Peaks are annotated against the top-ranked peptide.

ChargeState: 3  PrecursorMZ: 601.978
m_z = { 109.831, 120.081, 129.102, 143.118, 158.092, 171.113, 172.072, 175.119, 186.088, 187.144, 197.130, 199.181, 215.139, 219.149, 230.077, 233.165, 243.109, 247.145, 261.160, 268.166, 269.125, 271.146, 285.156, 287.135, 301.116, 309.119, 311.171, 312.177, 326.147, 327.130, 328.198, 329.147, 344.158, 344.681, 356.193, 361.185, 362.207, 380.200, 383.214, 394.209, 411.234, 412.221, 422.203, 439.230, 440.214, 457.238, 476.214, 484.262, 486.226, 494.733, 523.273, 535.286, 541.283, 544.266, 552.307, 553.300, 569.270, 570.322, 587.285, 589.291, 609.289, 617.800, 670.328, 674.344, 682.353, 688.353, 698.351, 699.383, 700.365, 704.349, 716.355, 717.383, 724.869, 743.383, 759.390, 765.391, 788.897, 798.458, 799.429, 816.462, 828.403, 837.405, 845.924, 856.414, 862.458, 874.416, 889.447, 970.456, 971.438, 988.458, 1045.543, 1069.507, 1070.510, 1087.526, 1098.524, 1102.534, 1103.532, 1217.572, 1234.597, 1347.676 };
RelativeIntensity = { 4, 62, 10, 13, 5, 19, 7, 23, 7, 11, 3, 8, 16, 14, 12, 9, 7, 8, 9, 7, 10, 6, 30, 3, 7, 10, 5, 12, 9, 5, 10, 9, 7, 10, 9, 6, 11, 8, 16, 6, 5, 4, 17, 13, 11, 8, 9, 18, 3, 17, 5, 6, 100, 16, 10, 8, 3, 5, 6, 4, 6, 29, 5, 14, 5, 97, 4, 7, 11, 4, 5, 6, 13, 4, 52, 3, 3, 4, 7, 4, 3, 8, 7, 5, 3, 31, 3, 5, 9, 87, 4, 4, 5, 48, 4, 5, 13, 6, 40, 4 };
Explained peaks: {"y1 +R": 175.119, "y2 +H": 312.177, "y3 +A": 383.214, "y4 +T": 484.262, "y5 +G": 541.283, "y5++": 271.146, "y6 +F": 688.353, "y6++": 344.681, "y7 +A": 759.390, "y7++": 380.200, "y8 +D": 874.416, "y9 +N": 988.458, "y9++": 494.733, "y10 +V": 1087.526, "y10++": 544.266, "y11 +F": 1234.597, "y11++": 617.800, "y12 +L": 1347.676, "y12++": 674.344, "y13++ +T": 724.869, "y16++ +GNA": 845.924, "b2 +LG": 171.113, "b3 +N": 285.156, "b4 +A": 356.193, "b5 +T": 457.238, "b6 +L": 570.322, "b8 +FV": 816.462, "y1-NH3": 158.092, "y5-H2O": 523.273, "y8-H2O": 856.414, "y9-H2O": 970.456, "y9-NH3": 971.438, "y9-NH3++": 486.226, "y10-H2O": 1069.507, "y10-NH3": 1070.510, "y11-NH3": 1217.572, "y11-NH3++": 609.289, "y13-NH3++": 716.355, "y16-NH3++": 837.405, "b5-H2O": 439.230, "b5-NH3": 440.214, "b6-H2O": 552.307, "b6-NH3": 553.300, "b7-H2O": 699.383, "b7-NH3": 700.365, "b8-H2O": 798.458, "b8-NH3": 799.429, "a2": 143.118, "a4": 328.198, "internal GN": 172.072, "internal NA": 186.088, "internal TL-CO": 187.144, "internal TL-H2O": 197.130, "internal TL": 215.139, "internal FV-CO": 219.149, "internal ND": 230.077, "internal LF-CO": 233.165, "internal GNA": 243.109, "internal FV": 247.145, "internal LF": 261.160, "internal NAT-H2O": 269.125, "internal NAT": 287.135, "internal NDA": 301.116, "internal VND": 329.147, "internal GNAT": 344.158, "internal FVN": 361.185, "internal TLF": 362.207, "internal FVND": 476.214, "immonium F": 120.081}
Rank 1: LGNATLFVNDAFGTAHR [near certain]
Mods: none
Elemental formula: C80H122N24O24
Theoretical neutral mass: 1802.9064 Da
Explained intensity: 86%
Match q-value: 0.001
Protein match: Phosphoglycerate kinase (pgk, B2UKW8)
Stretches of unproven order: none

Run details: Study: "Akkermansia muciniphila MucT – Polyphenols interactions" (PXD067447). In terms of species, the sample is from Akkermansia muciniphila ATCC BAA-835. The sample: strain: MucT (ATCC BAA-835); material: cells; medium: basal medium; treatment: vehicle control; time: 21 h. Proteins were cut into peptides with trypsin. Spectra were acquired by HCD fragmentation; the instrument was Orbitrap Exploris 480.